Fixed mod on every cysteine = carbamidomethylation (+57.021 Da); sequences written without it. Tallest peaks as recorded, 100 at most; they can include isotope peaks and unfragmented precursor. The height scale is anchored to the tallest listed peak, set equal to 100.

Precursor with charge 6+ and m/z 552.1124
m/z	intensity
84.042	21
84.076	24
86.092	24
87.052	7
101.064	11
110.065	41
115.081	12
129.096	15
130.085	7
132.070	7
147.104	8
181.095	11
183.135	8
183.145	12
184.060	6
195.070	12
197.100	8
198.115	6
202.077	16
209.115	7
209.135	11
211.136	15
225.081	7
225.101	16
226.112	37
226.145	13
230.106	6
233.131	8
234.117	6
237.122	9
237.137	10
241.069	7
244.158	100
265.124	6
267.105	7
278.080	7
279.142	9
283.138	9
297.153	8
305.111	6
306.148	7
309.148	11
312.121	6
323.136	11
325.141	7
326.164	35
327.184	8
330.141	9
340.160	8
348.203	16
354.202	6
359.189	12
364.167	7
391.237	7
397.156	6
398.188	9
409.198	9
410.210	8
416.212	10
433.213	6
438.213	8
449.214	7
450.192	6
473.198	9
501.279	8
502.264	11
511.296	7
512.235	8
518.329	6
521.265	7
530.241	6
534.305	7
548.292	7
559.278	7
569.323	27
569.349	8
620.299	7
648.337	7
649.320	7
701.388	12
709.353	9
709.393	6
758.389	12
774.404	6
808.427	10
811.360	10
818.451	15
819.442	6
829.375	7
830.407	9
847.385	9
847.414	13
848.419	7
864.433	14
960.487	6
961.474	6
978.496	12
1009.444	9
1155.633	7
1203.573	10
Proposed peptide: HSKPTQANPQGGISNQEAPIHVSNVM(ox)PLDPK
Conf.: 60%
Neutral mass: 3306.631 Da
Assigned peaks: 569.323: y5+, 84.042: immonium E-H2O, 758.389: y14-H2O++, 359.189: y3+, 1203.573: b12+, 197.100: a2+, 130.085: y1-NH3+, 961.474: b9+, 433.213: b4-NH3+

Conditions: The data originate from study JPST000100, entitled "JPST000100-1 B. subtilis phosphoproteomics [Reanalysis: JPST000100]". The sample originates from Bacillus subtilis. Conditions of this sample: extract: phosphopeptide enrichment. The protease here was trypsin. Run on TripleTOF 5600.